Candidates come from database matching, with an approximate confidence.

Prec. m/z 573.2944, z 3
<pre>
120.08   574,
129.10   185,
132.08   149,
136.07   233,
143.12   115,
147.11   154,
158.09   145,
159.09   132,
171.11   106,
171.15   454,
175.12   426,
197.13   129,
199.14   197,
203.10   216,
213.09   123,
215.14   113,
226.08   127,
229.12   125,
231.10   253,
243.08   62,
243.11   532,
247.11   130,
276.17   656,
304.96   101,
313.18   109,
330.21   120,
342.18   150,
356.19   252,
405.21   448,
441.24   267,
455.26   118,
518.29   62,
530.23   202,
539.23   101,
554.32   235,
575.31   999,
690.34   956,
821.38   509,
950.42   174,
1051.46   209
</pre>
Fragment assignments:
y1: 175.12
y2: 276.17
y3: 405.21
y4: 518.29
y5: 575.31
y6: 690.34
y7: 821.38
y8: 950.42
y9: 1051.46
b2: 199.14
b3: 313.18
b4: 441.24
b5: 554.32
y1-NH3: 158.09
a2: 171.15
internal GL-CO: 143.12
internal GL: 171.11
internal LT-H2O: 197.13
internal TE-CO: 203.10
internal TE-H2O: 213.09
internal LT: 215.14
internal TE: 231.10
internal NQ: 243.11
internal VNQ: 342.18
internal NQL: 356.19
internal VNQL: 455.26
Proposed sequence: VVNQLLTEMDGLETR - confident
Modified residues: none
Formula: C72H124N20O26S
Calculated monoisotopic mass: 1716.8716 Da
Precursor mass error: -6.0 ppm
Share of listed intensity explained: 77%
Bond coverage: 13 of 14
From protein: Nuclear valosin-containing protein-like (Nvl, Q9DBY8)
Location: 700-714
Species: Mus musculus

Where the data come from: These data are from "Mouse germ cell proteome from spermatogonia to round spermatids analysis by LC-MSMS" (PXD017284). Species sampled: Mus musculus. Experimental condition: material: male germ cells; fraction: fraction 1. Proteins were digested with trypsin. Mass spectrometer Q Exactive HF, fragmentation HCD.